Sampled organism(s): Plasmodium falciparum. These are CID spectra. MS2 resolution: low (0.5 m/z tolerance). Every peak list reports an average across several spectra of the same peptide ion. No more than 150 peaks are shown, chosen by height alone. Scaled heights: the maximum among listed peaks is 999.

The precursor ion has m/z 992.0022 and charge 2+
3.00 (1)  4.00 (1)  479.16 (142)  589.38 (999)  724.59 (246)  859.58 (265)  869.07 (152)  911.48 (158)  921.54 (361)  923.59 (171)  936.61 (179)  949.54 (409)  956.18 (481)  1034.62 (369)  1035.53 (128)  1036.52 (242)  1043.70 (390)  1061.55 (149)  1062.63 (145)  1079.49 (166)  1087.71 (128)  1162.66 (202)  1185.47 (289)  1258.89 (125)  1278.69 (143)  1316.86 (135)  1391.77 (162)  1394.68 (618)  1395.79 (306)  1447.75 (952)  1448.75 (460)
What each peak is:
ion	m/z
y5	589.38
y14 2+	724.59
y9	1036.52
b11	1061.55
b14	1394.68
b14 M+1	1395.79
y14	1447.75
y14 M+1	1448.75
Candidate: PIPNNPGAGENAFDPVFVK (0.60) / something else (0.40)